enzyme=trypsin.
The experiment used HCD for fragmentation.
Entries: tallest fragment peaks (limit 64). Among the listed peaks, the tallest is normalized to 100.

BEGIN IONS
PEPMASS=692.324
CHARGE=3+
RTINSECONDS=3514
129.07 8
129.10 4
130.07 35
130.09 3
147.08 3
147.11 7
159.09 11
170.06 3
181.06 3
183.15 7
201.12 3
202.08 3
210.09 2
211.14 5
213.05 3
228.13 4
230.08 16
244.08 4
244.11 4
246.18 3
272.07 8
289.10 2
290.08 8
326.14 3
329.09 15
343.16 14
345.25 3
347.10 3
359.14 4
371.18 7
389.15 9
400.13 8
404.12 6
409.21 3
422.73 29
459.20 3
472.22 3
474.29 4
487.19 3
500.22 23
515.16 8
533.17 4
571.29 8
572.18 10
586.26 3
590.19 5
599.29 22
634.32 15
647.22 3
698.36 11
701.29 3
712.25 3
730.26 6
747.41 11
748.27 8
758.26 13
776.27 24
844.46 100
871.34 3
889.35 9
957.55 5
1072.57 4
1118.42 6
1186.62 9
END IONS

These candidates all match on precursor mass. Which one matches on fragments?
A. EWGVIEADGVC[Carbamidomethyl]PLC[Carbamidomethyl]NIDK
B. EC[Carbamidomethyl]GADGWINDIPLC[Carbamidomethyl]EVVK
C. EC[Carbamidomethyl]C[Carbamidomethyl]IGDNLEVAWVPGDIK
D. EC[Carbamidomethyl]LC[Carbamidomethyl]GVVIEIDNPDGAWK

Choice B (EC[Carbamidomethyl]GADGWINDIPLC[Carbamidomethyl]EVVK). Matched fragment ions of the b and y series: 2 for A, 18 for B, 2 for C and 2 for D.

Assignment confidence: confident
Annotated peaks: y1 +K = 147.11 | y2 +V = 246.18 | y3 +V = 345.25 | y4 +E = 474.29 | y5 +C[Carbamidomethyl] = 634.32 | y6 +L = 747.41 | y7 +P = 844.46 | y7²⁺ = 422.73 | y8 +I = 957.55 | y9 +D = 1072.57 | y10 +N = 1186.62 | b2 +EC[Carbamidomethyl] = 290.08 | b3 +G = 347.10 | b5 +AD = 533.17 | b6 +G = 590.19 | b7 +W = 776.27 | b8 +I = 889.35 | b10 +ND = 1118.42 | y1-H2O = 129.10 | y1-NH3 = 130.09 | b2-H2O = 272.07 | b3-H2O = 329.09 | b4-H2O = 400.13 | b5-H2O = 515.16 | b6-H2O = 572.18 | b7-H2O = 758.26 | b8-H2O = 871.34 | a7 = 748.27 | int(GA) = 129.07 | int(IP-CO) = 183.15 | int(ND-CO) = 202.08 | int(IP) = 211.14 | int(IN) = 228.13 | int(ND) = 230.08 | int(GW) = 244.11 | int(C[Carbamidomethyl]GA) = 289.10 | int(IND) = 343.16 | int(DGW) = 359.14 | int(PLC[Carbamidomethyl]) = 371.18 | int(C[Carbamidomethyl]EV) = 389.15 | int(C[Carbamidomethyl]GAD) = 404.12 | int(DGWI) = 472.22 | int(PLC[Carbamidomethyl]E) = 500.22 | int(PLC[Carbamidomethyl]EV) = 599.29 | int(PLC[Carbamidomethyl]EVV) = 698.36 | imm(W) = 159.09